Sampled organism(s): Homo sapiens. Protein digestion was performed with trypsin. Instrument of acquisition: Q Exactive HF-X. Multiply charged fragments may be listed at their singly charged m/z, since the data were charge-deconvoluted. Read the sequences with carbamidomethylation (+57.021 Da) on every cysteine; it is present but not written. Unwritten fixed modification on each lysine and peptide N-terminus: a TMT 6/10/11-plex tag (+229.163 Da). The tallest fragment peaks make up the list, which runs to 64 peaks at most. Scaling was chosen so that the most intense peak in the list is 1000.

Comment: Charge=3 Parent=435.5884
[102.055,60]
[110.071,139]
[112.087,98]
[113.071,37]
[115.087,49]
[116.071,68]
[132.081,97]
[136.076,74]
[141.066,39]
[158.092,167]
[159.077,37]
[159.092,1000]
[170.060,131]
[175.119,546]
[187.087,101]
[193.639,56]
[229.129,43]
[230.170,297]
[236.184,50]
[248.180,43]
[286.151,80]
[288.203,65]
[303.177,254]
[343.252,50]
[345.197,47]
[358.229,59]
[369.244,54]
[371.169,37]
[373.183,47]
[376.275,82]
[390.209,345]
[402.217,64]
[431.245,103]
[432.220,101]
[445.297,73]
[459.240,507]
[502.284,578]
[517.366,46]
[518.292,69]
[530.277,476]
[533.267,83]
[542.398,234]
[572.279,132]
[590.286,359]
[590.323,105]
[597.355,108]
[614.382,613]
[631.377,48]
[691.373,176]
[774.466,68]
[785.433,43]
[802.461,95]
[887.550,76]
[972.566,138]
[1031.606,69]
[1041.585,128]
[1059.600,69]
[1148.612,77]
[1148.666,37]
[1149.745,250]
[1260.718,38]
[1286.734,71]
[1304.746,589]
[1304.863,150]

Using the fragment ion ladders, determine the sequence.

The precursor ion (m/z 435.5884, charge 3+) has a neutral mass of 1303.743 Da.

y series read C-terminus first; origin at water plus a proton (19.018):
y1 175.119: +156.101 = R
y? 390.209: +215.090 = a gap consistent with N + T, or Q + S
y? 590.323: +200.114 = a gap consistent with L/I + S, or T + V
y? 691.373: +101.050 = T
Gap between the last y ion and the whole peptide (MH+): 613.38 = a stretch of undetermined residues

b ions read from the N-terminal end; the starting point is a proton (1.007):
b? 614.382: +613.375 = a stretch of undetermined residues
b? 802.461: +188.079 = a gap consistent with G + M, or S + T
b? 972.566: +170.105 = a gap consistent with A + V, or G + L/I
b? 1059.600: +87.034 = S
Interval from the last b ion to the full peptide (MH+ less H2O): 227.14 = a gap consistent with A + R, or L/I + N, or Q + V

Across the two ladders, b 802.461 to the complement of y 590.323: 87.03 = S
Across the two ladders, b 802.461 to the complement of y 390.209: 113.09 = L/I
Across the two ladders, b 972.566 to the complement of y 390.209: 57.02 = G
Across the two ladders, b 1059.600 to the complement of y 175.119: 71.04 = A

Combined: [613.375 Da]TSLGSAR. These steps give only the mass of each gap. Read L as L or I.

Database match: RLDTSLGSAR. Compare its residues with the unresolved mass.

Gap 613.375 -> (tmt)-RLD (613.375)
Whole peptide: calculated 1303.741 Da, measured 1303.743.

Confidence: firm
Fragment annotation:
- 175.119: y1
- 390.209: y4
- 590.323: y6
- 691.373: y7
- 193.639: b1++
- 614.382: b3
- 802.461: b5
- 972.566: b7
- 1059.600: b8
- 158.092: y1-NH3
- 229.129: y2-NH3
- 373.183: y4-NH3
- 597.355: b3-NH3
- 785.433: b5-NH3
- 1041.585: b8-H2O
- 774.466: a5
- 1031.606: a8
- 1304.746: p
- 112.087: immonium R-NH3
- 230.170: whole tag